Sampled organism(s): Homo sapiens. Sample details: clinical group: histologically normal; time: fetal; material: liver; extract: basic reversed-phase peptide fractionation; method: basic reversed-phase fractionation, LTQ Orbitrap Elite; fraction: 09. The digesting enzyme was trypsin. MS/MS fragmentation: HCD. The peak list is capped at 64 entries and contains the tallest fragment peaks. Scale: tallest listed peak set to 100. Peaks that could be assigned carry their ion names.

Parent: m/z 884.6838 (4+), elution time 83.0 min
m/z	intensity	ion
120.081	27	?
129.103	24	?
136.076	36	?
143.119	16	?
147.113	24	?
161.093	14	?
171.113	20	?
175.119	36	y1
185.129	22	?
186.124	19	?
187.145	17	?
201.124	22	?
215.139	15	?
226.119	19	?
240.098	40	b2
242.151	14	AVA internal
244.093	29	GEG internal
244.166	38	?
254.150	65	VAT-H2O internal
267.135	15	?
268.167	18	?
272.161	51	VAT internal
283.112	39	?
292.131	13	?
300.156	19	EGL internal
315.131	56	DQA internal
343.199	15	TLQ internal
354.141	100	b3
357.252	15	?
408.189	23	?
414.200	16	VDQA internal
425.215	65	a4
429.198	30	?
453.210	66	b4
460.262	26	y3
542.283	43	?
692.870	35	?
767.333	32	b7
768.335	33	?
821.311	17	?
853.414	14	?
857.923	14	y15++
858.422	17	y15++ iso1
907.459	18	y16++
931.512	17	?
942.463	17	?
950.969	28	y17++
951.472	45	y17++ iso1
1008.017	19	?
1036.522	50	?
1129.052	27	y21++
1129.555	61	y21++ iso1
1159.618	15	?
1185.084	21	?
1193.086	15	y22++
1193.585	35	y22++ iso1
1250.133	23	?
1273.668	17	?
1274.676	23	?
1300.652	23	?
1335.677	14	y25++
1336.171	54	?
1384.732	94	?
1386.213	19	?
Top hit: (pyro)-QQNVDQAVATLQGEGLSVTGTVC(cam)HVGKAEDRER (prob. 90%)
PTMs: cyclisation to pyroglutamate on the N-terminus and carbamidomethylation on C23
Formula: C145H239N47O54S
Neutral mass: 3534.706 Da